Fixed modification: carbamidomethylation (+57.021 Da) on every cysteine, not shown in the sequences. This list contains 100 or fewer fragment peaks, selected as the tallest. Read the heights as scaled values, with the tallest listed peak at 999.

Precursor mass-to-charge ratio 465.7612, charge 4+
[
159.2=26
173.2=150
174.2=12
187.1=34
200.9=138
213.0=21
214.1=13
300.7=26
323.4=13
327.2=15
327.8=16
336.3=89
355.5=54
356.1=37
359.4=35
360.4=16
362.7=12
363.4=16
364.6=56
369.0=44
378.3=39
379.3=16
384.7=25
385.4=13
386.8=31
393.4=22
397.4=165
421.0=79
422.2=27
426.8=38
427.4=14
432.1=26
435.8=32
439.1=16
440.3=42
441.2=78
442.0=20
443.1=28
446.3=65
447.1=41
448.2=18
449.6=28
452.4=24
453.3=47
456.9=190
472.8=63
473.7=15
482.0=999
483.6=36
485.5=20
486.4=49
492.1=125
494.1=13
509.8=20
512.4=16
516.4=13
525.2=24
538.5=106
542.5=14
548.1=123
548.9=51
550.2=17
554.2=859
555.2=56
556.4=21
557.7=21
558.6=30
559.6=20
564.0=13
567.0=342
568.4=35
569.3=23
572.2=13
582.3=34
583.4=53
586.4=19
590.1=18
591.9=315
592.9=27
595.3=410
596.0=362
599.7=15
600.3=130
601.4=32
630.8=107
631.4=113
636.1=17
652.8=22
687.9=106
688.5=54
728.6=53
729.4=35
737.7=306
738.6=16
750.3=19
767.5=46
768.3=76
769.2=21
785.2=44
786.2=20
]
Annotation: y9^2+ (482.0), y17^3+ (554.2), y12^2+ (595.3), y11^2+ (567.0), y18^3+ (591.9), y15^2+ (737.7), y12^3+ (397.4), a2 (173.2), b2 (200.9), b6 (600.3), y15^3+ (492.1), y13^2+ (630.8), y14^2+ (687.9), y10^2+ (538.5), b7^2+ (336.3), b5 (486.4), b6 isotope (601.4)
Possible identities:
- SLSVVNAGGIATAIQHHGK | near certain, 99%
Modifications: none
Error: +7.7 ppm
Intensity explained: 59%
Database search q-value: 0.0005
Residues whose order the peaks leave open: S3-V4, A11-K19

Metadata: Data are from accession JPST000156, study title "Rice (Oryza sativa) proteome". The material is from Oryza sativa. Experimental condition: material: undifferentiated cultured cells; extract: tryptic digest; fraction: IEF fraction 5. Cleaved with trypsin. The data come from LTQ Orbitrap. Expect fragment mass errors of up to 0.5 m/z.